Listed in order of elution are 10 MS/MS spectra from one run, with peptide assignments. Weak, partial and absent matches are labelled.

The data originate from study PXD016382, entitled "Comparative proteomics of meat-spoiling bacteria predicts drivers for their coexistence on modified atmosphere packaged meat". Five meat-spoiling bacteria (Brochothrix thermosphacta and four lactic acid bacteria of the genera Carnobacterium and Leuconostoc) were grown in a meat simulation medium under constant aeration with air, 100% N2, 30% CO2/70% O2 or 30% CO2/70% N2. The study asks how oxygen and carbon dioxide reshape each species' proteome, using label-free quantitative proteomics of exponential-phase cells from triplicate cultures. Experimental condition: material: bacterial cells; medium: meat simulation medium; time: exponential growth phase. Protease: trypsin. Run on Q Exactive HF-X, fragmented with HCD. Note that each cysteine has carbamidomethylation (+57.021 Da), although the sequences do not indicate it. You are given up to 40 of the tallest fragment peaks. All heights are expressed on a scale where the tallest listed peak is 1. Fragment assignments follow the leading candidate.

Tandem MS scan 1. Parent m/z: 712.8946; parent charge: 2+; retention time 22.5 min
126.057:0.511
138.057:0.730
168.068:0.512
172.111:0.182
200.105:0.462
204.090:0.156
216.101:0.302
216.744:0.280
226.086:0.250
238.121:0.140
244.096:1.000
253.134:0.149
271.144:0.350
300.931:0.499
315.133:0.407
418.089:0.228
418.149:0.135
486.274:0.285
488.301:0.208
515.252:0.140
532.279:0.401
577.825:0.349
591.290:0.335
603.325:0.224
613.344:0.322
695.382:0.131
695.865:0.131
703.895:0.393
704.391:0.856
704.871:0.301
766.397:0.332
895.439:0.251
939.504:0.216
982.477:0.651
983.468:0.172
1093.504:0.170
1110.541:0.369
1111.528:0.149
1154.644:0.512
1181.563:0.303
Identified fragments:
m/z 172.111: a2
m/z 200.105: b2
m/z 253.134: b3-H2O
m/z 271.144: b3
m/z 486.274: y4
m/z 577.825: y10++
m/z 613.344: y11++
m/z 703.895: parent-H2O++
m/z 1154.644: y10
Proposed sequence: QAAPTTNRVPNQK (probable, 90%)
Modifications: none; Share of listed intensity explained: 22%; Order taken from the database: Q1-A2, P4-V9, P10-K13
Likely interfering peptide: NEAQSEYDANRK (2+, m/z 712.83): b2 244.096, b3 315.133, y4 488.301, y5 603.325, y6 766.397, y7 895.439, y8 982.477, y10 1181.563

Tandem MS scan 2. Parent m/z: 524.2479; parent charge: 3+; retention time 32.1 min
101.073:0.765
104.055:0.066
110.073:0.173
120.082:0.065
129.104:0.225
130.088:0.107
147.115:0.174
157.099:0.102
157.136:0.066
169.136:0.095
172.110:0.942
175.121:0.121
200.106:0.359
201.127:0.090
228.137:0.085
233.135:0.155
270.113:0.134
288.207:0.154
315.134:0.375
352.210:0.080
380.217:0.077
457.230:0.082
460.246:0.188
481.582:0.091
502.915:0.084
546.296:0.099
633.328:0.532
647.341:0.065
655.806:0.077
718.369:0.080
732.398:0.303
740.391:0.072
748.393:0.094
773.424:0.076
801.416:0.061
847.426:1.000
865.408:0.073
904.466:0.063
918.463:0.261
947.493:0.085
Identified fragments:
m/z 101.073: Q immonium
m/z 104.055: M immonium
m/z 129.104: y1-H2O
m/z 130.088: y1-NH3
m/z 147.115: y1
m/z 233.135: a2
m/z 460.246: y4
m/z 502.915: parent-CH4SO+++
m/z 655.806: y11++
m/z 773.424: y7
m/z 904.466: y8
Proposed sequence: M[Oxidation]LMM[Oxidation]QMGQKPSEK (unlikely, 35%); alternatively M[Oxidation]LM[Oxidation]MQMGQKPSEK (unlikely, 25%); alternatively MLM[Oxidation]M[Oxidation]QMGQKPSEK (unlikely, 20%)
These differ only in where the modification sits.

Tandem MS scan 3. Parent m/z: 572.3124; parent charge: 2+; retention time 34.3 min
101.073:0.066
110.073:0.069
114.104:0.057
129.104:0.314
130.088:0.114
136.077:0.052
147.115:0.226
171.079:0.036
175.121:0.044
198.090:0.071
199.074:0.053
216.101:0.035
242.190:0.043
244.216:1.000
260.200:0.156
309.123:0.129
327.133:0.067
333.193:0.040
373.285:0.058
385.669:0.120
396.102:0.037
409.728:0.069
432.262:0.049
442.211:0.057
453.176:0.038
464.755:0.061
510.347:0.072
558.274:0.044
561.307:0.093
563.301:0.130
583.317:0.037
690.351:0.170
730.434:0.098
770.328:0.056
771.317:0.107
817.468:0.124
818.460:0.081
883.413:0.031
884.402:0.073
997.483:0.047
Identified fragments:
m/z 101.073: Q immonium
m/z 175.121: y1
m/z 333.193: y3
m/z 409.728: y7++
m/z 432.262: y4
m/z 561.307: y5
m/z 563.301: parent-H2O++
m/z 583.317: b5
m/z 690.351: y6
Proposed sequence: [Gln->pyro-Glu]-QTLKEEVASR (probable, 90%)
Modifications: cyclisation to pyroglutamate on the N-terminus; Share of listed intensity explained: 17%; Order taken from the database: Q1-L3, A8-S9

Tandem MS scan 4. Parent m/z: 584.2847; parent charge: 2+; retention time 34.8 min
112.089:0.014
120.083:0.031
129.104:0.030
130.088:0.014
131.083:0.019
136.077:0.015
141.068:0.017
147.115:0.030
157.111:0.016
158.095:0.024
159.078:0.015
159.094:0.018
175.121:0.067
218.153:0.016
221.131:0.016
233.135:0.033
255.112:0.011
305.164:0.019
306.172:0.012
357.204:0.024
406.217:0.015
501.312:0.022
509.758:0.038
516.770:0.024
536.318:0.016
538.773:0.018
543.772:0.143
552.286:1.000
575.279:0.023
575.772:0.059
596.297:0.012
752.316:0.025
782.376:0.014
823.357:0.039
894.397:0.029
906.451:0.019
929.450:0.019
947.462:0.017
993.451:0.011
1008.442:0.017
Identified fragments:
m/z 120.083: F immonium
m/z 158.095: y1-NH3
m/z 159.094: W immonium
m/z 175.121: y1
m/z 305.164: y2-NH3
m/z 357.204: a3
m/z 575.279: parent-H2O++
m/z 575.772: parent-NH3++
m/z 993.451: b7
Proposed sequence: RNNM[Oxidation]QWFR (possible, 60%)

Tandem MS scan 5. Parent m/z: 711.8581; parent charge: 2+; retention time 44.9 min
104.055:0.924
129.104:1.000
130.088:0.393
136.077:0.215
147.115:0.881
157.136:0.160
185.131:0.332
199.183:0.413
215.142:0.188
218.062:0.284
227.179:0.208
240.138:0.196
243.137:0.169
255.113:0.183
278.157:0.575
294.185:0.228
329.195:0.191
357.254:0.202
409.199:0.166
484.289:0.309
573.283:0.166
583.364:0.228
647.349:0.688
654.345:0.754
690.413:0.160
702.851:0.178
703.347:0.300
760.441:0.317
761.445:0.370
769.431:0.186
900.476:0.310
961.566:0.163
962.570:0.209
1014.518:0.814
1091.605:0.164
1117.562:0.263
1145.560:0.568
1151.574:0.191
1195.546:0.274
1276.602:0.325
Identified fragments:
m/z 104.055: M immonium
m/z 129.104: y1-H2O
m/z 130.088: y1-NH3
m/z 147.115: y1
m/z 255.113: b2-NH3
m/z 278.157: y2
m/z 409.199: y3
m/z 484.289: b4
m/z 573.283: b10++
m/z 583.364: b5
m/z 654.345: y11++
m/z 702.851: parent-H2O++
m/z 703.347: parent-NH3++
m/z 769.431: b7
m/z 900.476: b8
m/z 1014.518: b9
m/z 1117.562: a10
m/z 1145.560: b10
m/z 1151.574: y10
m/z 1276.602: b11
Proposed sequence: DRVIVEGMNMMK (confident, 99%)
Modifications: none; Share of listed intensity explained: 63%; Order taken from the database: V3-I4, E6-G7

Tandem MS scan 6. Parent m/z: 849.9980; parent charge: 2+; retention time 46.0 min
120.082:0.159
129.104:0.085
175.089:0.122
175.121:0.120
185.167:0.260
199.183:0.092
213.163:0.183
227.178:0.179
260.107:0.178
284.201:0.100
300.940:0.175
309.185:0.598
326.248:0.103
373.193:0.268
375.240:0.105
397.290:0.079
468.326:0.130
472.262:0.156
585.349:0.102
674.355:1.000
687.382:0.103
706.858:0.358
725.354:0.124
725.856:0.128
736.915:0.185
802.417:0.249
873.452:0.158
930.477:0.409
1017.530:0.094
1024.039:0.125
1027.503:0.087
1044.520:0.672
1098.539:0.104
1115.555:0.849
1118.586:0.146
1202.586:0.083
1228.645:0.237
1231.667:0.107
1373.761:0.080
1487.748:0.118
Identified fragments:
m/z 129.104: y1-H2O
m/z 199.183: a2
m/z 227.178: b2
m/z 326.248: b3
m/z 397.290: b4
m/z 468.326: b5
m/z 687.382: y13++
m/z 736.915: y14++
m/z 1017.530: y9
m/z 1118.586: y10
m/z 1231.667: y11
m/z 1373.761: y13
Proposed sequence: LIVAALTAKDDAEQLK (probable, 90%)
Modifications: none; Share of listed intensity explained: 16%; Order taken from the database: A8-K16

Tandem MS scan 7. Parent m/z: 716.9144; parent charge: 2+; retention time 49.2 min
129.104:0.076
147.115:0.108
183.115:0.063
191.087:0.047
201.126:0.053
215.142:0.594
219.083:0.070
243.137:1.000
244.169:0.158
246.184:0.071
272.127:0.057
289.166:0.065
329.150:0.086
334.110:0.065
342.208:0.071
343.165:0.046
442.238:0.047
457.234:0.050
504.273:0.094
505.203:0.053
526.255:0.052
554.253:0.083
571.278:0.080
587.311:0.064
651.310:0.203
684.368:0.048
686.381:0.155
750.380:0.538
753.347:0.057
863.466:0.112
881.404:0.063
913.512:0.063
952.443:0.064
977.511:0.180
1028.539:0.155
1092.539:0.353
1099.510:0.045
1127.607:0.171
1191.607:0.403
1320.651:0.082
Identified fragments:
m/z 147.115: y1
m/z 244.169: y2
m/z 272.127: b3
Proposed sequence: AEALKDYATLLPK (probable, 90%)
Modifications: none; Share of listed intensity explained: 6%; Order taken from the database: A1-A3, L4-L11

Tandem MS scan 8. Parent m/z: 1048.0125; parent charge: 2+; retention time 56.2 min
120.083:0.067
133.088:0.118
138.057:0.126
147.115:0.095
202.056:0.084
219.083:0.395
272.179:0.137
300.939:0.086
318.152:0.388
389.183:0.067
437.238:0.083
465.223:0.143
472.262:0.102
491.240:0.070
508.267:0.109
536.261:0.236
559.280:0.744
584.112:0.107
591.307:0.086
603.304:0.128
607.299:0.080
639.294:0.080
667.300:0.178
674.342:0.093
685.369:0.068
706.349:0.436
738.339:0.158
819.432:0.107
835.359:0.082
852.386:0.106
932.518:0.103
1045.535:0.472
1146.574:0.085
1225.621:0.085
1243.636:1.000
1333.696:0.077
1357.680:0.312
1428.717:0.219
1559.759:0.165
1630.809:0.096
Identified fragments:
m/z 120.083: F immonium
m/z 147.115: y1
m/z 219.083: b2
m/z 318.152: b3
m/z 465.223: b4
m/z 472.262: b5-CH4SO
m/z 508.267: a5
m/z 536.261: b5
m/z 559.280: y5
m/z 603.304: b6-CH4SO
m/z 667.300: b6
m/z 674.342: b7-CH4SO
m/z 685.369: internal PTPEIF
m/z 706.349: y6
m/z 738.339: b7
m/z 819.432: y7
m/z 835.359: b8-NH3
m/z 852.386: b8
m/z 1045.535: y9
m/z 1146.574: y10
m/z 1225.621: y11-H2O
m/z 1243.636: y11
m/z 1357.680: y12
m/z 1428.717: y13
m/z 1559.759: y14
m/z 1630.809: y15
Proposed sequence: AM[Oxidation]VFAMANPTPEIFPDEAK (confident, 99%)
Modifications: oxidation on M2; Share of listed intensity explained: 82%; Order taken from the database: A1-M2, P11-E12, P15-A18

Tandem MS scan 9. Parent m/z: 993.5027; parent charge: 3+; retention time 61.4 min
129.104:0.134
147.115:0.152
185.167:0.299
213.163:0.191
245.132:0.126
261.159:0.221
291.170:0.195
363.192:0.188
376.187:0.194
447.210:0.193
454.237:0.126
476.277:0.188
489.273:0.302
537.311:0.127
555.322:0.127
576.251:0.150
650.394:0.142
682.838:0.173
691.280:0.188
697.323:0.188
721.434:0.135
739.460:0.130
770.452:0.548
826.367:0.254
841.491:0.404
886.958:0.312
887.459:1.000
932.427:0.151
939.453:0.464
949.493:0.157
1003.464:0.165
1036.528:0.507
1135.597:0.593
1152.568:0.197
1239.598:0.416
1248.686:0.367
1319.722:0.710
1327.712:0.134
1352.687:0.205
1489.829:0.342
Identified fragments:
m/z 129.104: y1-H2O
m/z 147.115: y1
m/z 291.170: y3
m/z 454.237: y4
m/z 697.323: y6
m/z 826.367: y7
m/z 939.453: y8
m/z 1152.568: y10
m/z 1239.598: y11
m/z 1352.687: y12
Proposed sequence: MKDQYGTTVLQTM[Oxidation]LLSNVLEDQYGSK (likely, 70%); alternatively M[Oxidation]KDQYGTTVLQTMLLSNVLEDQYGSK (unlikely, 20%)
These differ only in where the modification sits.

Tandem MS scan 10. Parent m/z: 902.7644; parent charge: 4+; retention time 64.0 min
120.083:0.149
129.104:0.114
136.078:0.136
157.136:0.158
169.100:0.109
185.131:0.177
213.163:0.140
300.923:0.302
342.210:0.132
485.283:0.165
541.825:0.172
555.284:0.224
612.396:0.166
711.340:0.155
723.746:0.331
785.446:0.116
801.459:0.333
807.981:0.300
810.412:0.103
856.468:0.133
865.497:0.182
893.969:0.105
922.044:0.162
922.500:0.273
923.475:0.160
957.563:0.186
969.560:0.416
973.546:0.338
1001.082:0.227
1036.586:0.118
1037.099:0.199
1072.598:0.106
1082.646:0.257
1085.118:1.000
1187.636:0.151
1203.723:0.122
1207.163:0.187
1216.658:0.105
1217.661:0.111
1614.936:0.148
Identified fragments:
m/z 129.104: y1-H2O
m/z 157.136: a2
m/z 169.100: internal PA
m/z 185.131: b2
m/z 342.210: internal DIL
m/z 485.283: b9++
m/z 541.825: b10++
m/z 555.284: internal PASALD
m/z 723.746: y21+++
m/z 807.981: y15++
m/z 856.468: b8
m/z 865.497: y16++
m/z 922.044: y17++
m/z 957.563: y18++
m/z 969.560: b9
m/z 1001.082: y19++
m/z 1036.586: y20++
m/z 1082.646: b10
m/z 1085.118: y21++
m/z 1187.636: b23-H2O++
m/z 1207.163: y23++
m/z 1614.936: y15
Proposed sequence: AIAM[Oxidation]KPDILLLDEPASALDPISTSKVEDTLLALK (probable, 90%)
Modifications: oxidation on M4; Share of listed intensity explained: 62%; Order taken from the database: A1-I2, A3-I8, D12-E13, P20-K34